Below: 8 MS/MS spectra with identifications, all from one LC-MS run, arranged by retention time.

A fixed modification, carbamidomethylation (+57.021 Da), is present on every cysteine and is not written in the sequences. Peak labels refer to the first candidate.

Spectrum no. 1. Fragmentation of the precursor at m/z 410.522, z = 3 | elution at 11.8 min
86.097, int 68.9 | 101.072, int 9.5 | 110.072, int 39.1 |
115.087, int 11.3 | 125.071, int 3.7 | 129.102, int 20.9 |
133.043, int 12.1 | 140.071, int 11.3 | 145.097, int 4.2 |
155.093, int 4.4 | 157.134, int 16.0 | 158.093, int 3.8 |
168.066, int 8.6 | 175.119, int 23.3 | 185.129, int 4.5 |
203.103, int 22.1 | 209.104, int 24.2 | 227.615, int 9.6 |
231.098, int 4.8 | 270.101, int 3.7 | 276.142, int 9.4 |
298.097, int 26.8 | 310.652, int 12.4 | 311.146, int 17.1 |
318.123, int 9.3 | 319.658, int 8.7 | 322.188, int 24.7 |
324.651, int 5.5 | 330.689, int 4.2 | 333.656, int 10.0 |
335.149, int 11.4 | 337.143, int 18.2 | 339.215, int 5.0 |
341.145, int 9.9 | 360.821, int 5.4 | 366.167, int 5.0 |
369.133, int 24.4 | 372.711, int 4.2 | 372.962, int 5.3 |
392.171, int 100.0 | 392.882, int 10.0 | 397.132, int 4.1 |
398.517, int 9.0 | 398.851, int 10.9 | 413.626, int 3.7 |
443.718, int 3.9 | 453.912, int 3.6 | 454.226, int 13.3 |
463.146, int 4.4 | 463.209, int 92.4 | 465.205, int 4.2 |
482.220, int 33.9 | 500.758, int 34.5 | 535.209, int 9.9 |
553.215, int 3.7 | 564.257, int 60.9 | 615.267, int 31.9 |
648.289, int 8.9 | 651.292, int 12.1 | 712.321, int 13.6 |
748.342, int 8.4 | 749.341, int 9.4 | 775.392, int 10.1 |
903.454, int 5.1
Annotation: y1 175.12, y2 335.15, y3 392.17, y4 463.21, y5 564.26, y6 651.29, y7 748.34, b2 185.13, b3 322.19, b4 482.22, b6++ 333.66, y1-NH3 158.09, y2-NH3 318.12, b6-H2O 648.29, b6-H2O++ 324.65, b7-H2O 749.34, a2 157.13, a4 454.23, internal AH 209.10, internal HC-CO 270.10, internal HC 298.10, internal AHC 369.13, L/I immonium 86.10, H immonium 110.07, C(cam) immonium 133.04
Sequences that fit:
1) LAHCPSTAGCR, probability 0.99
Mods: only the fixed ones; Backbone bonds with an ion: 9 of 10; Measured neutral mass: 1228.544 Da; Residues the ladder does not order: L1-A2

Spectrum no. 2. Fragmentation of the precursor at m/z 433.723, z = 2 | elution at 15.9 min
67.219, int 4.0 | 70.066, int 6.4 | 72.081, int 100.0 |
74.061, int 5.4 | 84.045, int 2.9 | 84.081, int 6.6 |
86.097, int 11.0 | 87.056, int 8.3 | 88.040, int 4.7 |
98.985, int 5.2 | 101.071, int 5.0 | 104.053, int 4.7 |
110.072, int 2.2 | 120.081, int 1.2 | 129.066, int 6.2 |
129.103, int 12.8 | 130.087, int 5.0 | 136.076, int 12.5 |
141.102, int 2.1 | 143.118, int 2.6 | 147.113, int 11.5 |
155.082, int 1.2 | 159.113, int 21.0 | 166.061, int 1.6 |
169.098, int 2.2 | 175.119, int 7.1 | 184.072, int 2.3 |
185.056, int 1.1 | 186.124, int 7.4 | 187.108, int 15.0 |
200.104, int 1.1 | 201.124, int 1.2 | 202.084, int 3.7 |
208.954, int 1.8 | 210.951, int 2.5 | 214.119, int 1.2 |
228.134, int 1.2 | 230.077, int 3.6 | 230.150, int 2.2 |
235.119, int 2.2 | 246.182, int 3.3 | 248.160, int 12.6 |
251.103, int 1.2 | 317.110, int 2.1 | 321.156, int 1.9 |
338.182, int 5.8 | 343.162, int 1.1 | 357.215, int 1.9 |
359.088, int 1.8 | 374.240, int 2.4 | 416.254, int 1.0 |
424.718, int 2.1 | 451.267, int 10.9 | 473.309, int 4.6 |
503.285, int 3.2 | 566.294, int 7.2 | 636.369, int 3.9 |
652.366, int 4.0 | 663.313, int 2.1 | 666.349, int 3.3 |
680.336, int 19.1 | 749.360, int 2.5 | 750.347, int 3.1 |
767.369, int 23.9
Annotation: y1 175.12, y2 338.18, y3 451.27, y4 566.29, y5 680.34, y6 767.37, b2 187.11, y2-NH3 321.16, y5-NH3 663.31, y6-H2O 749.36, y6-NH3 750.35, b2-H2O 169.10, a2 159.11, prec-H2O++ 424.72, internal SN-H2O 184.07, internal SN 202.08, internal ND 230.08, internal SND 317.11, internal NDL 343.16, V immonium 72.08, L/I immonium 86.10, N immonium 87.06, D immonium 88.04, Y immonium 136.08
Sequences that fit:
1) VSNDLYR, probability 0.99
Mods: none; Backbone bonds with an ion: 6 of 6; Measured neutral mass: 865.431 Da; Residues the ladder does not order: none

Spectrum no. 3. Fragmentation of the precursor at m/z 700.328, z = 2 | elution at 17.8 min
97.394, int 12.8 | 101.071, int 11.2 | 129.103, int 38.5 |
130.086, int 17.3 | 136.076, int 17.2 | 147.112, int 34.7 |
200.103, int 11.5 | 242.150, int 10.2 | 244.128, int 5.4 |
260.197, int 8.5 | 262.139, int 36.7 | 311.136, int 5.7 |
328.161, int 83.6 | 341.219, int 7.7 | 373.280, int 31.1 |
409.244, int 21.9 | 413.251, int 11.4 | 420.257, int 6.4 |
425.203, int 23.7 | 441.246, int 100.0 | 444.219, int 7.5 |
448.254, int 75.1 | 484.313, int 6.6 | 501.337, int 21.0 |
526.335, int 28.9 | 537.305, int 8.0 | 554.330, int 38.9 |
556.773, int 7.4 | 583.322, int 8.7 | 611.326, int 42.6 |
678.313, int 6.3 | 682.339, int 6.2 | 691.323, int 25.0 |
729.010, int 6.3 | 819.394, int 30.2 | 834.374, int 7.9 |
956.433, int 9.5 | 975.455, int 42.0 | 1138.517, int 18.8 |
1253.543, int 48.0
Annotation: y1 147.11, y2 262.14, y3 425.20, y8 956.43, y9++ 556.77, b4 444.22, b9 975.46, b10 1138.52, b11 1253.54, y1-H2O 129.10, y1-NH3 130.09, y2-H2O 244.13, prec-H2O++ 691.32, Y immonium 136.08
Sequences that fit:
1) GTERPFTGEYDK, probability 0.90
Mods: none; Backbone bonds with an ion: 5 of 11; Measured neutral mass: 1398.641 Da; Residues the ladder does not order: G1-E3, P5-E9

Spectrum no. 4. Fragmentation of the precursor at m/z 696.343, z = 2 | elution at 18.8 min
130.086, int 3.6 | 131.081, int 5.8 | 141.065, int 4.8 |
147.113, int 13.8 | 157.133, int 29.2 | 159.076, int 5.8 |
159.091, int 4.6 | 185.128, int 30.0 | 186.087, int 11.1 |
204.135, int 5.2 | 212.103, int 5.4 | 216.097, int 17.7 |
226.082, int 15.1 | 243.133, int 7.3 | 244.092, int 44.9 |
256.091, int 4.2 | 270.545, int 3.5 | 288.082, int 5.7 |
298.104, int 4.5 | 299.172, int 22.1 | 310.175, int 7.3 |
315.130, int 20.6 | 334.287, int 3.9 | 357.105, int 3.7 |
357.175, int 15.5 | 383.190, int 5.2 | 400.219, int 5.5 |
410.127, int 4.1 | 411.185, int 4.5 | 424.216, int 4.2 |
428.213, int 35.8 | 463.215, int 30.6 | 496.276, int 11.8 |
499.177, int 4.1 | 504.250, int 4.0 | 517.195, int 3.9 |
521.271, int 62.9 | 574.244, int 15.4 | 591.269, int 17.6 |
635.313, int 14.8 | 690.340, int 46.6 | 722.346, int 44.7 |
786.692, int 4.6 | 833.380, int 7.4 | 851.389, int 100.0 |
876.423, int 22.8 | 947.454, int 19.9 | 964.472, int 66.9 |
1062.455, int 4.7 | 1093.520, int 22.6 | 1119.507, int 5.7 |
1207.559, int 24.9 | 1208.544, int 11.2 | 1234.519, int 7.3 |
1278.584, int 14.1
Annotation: y1 147.11, y2 310.18, y3 424.22, y4 521.27, y5 635.31, y6 722.35, y7 851.39, y8 964.47, y9 1093.52, y10 1207.56, y11 1278.58, b2 185.13, b3 299.17, b4 428.21, y1-NH3 130.09, y4-NH3 504.25, y7-H2O 833.38, y8-NH3 947.45, b4-NH3 411.19, a2 157.13, a4 400.22, internal AN 186.09, internal NP 212.10, internal NE-CO 216.10, internal NE-H2O 226.08, internal EI 243.13, internal NE 244.09, internal ANE 315.13, internal NEI 357.18
Sequences that fit:
1) IANEIESNPNYK, probability 0.99
Mods: none; Backbone bonds with an ion: 11 of 11; Measured neutral mass: 1390.671 Da; Residues the ladder does not order: none

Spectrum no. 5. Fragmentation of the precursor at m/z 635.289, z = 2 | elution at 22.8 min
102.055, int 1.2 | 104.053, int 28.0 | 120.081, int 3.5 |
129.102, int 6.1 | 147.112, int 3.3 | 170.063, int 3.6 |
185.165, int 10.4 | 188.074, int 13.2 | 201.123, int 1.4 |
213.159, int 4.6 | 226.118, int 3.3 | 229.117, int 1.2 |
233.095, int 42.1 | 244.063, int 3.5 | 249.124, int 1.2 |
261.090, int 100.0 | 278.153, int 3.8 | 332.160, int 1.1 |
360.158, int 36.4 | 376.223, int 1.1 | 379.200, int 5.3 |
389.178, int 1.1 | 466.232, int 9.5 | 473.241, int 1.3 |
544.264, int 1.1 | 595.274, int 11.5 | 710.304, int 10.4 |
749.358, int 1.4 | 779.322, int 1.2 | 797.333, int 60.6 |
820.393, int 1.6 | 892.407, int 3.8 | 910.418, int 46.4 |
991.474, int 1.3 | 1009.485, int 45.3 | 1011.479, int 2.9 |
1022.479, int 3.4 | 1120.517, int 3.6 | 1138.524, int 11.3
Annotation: y1 147.11, y2 278.15, y3 379.20, y4 466.23, y5 595.27, y6 710.30, y7 797.33, y8 910.42, y9 1009.49, y10 1138.52, b2 261.09, b3 360.16, b4 473.24, y1-H2O 129.10, y7-H2O 779.32, y8-H2O 892.41, y9-H2O 991.47, y10-H2O 1120.52, a2 233.10, a3 332.16, internal VI-CO 185.17, internal IS 201.12, internal VI 213.16, internal EV 229.12, E immonium 102.06, M immonium 104.05
Sequences that fit:
1) MEVISDESTMK, probability 0.99
Mods: none; Backbone bonds with an ion: 10 of 10; Measured neutral mass: 1268.563 Da; Residues the ladder does not order: none

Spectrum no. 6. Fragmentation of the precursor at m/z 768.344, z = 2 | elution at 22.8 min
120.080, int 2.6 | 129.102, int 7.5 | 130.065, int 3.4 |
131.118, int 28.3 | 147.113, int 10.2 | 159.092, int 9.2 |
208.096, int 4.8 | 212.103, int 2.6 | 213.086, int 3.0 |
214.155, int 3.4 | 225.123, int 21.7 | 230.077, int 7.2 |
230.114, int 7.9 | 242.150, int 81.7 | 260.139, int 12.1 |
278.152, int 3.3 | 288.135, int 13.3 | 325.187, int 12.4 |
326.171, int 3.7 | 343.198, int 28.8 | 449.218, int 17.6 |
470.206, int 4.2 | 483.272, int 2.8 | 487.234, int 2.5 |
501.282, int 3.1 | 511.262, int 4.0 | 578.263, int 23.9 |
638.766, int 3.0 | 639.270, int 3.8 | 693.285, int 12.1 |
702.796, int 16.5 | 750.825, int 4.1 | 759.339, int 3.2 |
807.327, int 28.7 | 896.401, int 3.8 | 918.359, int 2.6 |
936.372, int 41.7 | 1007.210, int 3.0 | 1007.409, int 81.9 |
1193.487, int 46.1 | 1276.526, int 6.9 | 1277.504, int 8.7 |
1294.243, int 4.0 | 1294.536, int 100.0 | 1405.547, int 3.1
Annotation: y1 147.11, y2 278.15, y4 449.22, y5 578.26, y6 693.29, y7 807.33, y8 936.37, y9 1007.41, y10 1193.49, y11 1294.54, b2 242.15, b3 343.20, y1-H2O 129.10, y8-H2O 918.36, y11-H2O 1276.53, y11-NH3 1277.50, y11-H2O++ 638.77, y12-H2O++ 702.80, b2-NH3 225.12, b3-H2O 325.19, b3-NH3 326.17, b4-H2O 511.26, a2 214.16, prec-H2O++ 759.34, internal QT-H2O 212.10, internal ND 230.08, internal QT 230.11, internal TW-CO 260.14, internal TW 288.14, W immonium 159.09, y11-H2O++ M+1 639.27
Sequences that fit:
1) IQTWAENDEGNMK, probability 0.99
Mods: none; Backbone bonds with an ion: 10 of 12; Measured neutral mass: 1534.673 Da; Residues the ladder does not order: I1-Q2, G10-N11

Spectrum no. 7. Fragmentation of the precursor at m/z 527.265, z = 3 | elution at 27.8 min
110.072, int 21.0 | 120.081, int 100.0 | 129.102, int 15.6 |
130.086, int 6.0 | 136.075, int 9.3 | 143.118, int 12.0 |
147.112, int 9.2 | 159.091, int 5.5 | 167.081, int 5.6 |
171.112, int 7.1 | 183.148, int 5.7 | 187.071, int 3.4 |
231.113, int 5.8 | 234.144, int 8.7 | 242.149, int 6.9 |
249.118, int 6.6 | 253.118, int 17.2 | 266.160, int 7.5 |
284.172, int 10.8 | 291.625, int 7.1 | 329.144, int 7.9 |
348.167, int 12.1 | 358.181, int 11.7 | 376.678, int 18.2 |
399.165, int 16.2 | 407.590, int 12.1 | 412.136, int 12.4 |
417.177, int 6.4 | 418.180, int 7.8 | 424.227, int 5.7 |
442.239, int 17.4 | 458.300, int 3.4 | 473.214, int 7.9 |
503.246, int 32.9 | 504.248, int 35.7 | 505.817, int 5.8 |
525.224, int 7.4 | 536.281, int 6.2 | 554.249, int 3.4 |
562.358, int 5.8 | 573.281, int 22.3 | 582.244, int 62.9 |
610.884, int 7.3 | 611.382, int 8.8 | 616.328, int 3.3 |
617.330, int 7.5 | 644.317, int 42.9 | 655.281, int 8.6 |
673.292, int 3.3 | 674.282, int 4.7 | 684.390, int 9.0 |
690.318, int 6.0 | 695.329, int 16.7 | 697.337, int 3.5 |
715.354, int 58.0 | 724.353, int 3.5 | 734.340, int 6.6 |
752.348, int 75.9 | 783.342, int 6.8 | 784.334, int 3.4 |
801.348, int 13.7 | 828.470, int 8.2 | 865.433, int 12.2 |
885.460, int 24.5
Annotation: y1 147.11, y2 284.17, y4 442.24, y5 573.28, y6 644.32, y7 715.35, y7++ 358.18, y9 885.46, b4 412.14, b5 525.22, b6 582.24, b6++ 291.63, b7 695.33, b7++ 348.17, b8 752.35, b8++ 376.68, b9 865.43, y1-H2O 129.10, y1-NH3 130.09, y2-H2O 266.16, y4-H2O 424.23, y7-H2O 697.34, b8-H2O 734.34, a6 554.25, a8 724.35, internal LG-CO 143.12, internal LG 171.11, internal GLA 242.15, H immonium 110.07
Sequences that fit:
1) HGGCLGLGLAAMGTHK, probability 0.99
Mods: only the fixed ones; Backbone bonds with an ion: 11 of 15; Measured neutral mass: 1578.773 Da; Residues the ladder does not order: H1-C4, G13-T14

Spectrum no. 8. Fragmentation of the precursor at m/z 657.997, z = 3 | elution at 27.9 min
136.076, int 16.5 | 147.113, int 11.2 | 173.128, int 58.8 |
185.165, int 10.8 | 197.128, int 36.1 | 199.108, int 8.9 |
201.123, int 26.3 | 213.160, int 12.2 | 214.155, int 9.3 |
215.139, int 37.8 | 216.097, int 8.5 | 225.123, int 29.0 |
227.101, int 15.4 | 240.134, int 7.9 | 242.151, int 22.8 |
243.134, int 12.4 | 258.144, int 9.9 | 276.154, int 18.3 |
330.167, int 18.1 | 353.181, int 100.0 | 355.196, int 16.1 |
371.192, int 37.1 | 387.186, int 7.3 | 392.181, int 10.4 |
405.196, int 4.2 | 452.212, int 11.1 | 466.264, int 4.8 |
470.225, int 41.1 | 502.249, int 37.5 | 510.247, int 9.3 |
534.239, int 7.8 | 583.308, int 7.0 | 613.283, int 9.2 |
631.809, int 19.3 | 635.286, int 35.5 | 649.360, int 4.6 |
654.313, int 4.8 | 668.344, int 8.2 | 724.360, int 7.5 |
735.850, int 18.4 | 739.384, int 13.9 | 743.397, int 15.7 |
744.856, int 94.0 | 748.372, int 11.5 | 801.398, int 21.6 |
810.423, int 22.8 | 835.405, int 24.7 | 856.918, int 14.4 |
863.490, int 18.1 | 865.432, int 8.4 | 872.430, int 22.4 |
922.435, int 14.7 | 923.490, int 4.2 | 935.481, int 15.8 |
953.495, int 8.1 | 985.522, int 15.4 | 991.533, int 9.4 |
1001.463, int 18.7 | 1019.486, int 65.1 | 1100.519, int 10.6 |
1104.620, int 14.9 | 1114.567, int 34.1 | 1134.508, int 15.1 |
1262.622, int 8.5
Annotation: y1 147.11, y2 276.15, y3 405.20, y4 534.24, y5 635.29, y6 748.37, y7 835.41, y8 922.44, y9 1019.49, y9++ 510.25, y10 1134.51, y11 1262.62, y11++ 631.81, y13++ 744.86, y14++ 801.40, y15++ 865.43, b2 243.13, b3 371.19, b8 953.50, y2-H2O 258.14, y3-H2O 387.19, y13-H2O++ 735.85, y15-NH3++ 856.92, b2-H2O 225.12, b3-H2O 353.18, b4-H2O 466.26, b8-H2O 935.48, a2 215.14, internal SL-CO 173.13, internal PE-CO 199.11, internal SL 201.12, internal LQ-CO 214.16, internal PE 227.10, internal LQ 242.15, internal PEK 355.20, internal PEKD 470.23, internal PEKDPS 654.31
Sequences that fit:
1) ELQLPEKDPSSLTEEEK, probability 0.99
Mods: none; Backbone bonds with an ion: 14 of 16; Measured neutral mass: 1970.969 Da; Residues the ladder does not order: E1-L2, P5-E6

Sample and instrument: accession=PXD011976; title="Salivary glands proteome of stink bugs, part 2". The sample analysed here came from Nezara viridula. Conditions of this sample: material: salivary glands; sex and stage: mature female; extract: soluble protein extract, trypsin digest. The protease here was trypsin. The instrument was Q Exactive Plus.